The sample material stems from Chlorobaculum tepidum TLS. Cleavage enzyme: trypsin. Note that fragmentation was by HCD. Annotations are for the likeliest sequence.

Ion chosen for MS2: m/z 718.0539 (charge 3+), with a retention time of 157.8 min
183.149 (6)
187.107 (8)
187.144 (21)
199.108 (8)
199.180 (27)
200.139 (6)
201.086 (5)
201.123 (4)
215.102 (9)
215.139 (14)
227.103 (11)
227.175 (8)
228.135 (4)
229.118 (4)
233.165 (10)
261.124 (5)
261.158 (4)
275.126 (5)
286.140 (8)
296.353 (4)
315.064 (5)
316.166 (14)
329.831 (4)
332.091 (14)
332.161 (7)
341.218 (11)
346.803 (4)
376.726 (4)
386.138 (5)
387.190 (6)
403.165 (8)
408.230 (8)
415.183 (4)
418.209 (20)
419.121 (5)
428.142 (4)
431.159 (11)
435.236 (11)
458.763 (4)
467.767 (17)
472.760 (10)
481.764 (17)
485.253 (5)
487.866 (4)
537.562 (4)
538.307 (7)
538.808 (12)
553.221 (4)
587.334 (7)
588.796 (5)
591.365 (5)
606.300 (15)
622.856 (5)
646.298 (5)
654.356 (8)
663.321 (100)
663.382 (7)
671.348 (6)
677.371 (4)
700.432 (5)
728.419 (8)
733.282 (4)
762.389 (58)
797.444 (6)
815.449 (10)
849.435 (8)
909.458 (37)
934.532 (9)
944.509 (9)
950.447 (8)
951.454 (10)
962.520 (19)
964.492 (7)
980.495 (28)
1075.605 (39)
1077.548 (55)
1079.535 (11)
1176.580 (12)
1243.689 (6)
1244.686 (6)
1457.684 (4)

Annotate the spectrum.
435.236 is y3; 606.300 is y5; 663.321 is y6; 332.161 is y6^2+; 762.389 is y7; 909.458 is y8; 980.495 is y9; 1077.548 is y10; 227.175 is b2; 341.218 is b3; 591.365 is b5; 728.419 is b6; 815.449 is b7; 408.230 is b7^2+; 962.520 is b8; 481.764 is b8^2+; 1075.605 is b9; 538.307 is b9^2+; 1243.689 is b11; 418.209 is y3-NH3; 646.298 is y6-NH3; 797.444 is b7-H2O; 944.509 is b8-H2O; 472.760 is b8-H2O^2+; 199.180 is a2; 934.532 is a8; 200.139 is int. IN-CO; 228.135 is int. IN; 233.165 is int. FL-CO; 261.124 is int. PY; 261.158 is int. FL; 275.126 is int. HH; 316.166 is int. PAF; 485.253 is int. HSFL; 1244.686 is b11 M+1

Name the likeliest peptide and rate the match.
IINIHHSFLPAFVGGNPYR
Certainty: very strong
Close rivals: none in contention

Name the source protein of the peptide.
Formyltetrahydrofolate deformylase (purU, Q8KBG2), residues 193 to 211.

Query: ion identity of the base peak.
m/z 663.321 is y6: the last 6 residues (GGNPYR), charge 1+.

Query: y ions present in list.
y3, y5, y6, y7, y8, y9 and y10.